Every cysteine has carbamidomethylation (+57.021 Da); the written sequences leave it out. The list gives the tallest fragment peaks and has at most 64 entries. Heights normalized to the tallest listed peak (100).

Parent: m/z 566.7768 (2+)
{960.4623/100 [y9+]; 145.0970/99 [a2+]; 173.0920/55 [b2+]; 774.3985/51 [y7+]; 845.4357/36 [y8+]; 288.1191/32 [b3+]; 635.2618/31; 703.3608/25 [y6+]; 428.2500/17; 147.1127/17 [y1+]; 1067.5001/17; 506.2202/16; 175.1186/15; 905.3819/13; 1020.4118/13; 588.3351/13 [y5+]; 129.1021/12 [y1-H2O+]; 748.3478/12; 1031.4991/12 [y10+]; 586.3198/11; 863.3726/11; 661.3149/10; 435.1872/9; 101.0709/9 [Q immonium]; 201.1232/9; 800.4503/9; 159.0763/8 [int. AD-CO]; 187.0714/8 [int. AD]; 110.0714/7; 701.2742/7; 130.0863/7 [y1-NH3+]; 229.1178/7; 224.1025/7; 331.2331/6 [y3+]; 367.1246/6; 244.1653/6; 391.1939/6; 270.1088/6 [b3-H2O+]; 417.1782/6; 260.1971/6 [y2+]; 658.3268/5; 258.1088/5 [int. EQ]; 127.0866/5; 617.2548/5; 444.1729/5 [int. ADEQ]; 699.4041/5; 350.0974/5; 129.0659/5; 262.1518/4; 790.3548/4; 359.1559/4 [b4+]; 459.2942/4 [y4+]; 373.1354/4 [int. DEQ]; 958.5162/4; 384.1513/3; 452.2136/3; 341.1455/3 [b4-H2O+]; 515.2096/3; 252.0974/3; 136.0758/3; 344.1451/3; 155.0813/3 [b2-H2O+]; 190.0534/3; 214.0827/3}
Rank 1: TADAADEQALK (confident, 99%)
Modified residues: none
Elemental formula: C46H77N13O20
Error: -1.5 ppm
Bonds covered: 10 of 10
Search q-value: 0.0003
Residues whose order the peaks leave open: none

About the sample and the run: The sample was sourced from Nicotiana benthamiana. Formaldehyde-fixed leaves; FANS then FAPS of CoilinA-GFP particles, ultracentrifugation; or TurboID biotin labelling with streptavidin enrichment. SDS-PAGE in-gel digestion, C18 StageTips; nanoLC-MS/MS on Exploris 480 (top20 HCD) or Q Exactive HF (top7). Sample details: material: leaf nuclear fractions and isolated Cajal bodies; extract: fluorescence-activated sorted nuclei and particles, crosslink reversed; method: label-free, Orbitrap Exploris 480, top20 HCD; pooled peak list. Digestion was done with trypsin. Charge deconvolution was applied to those fragments whose charge was readable.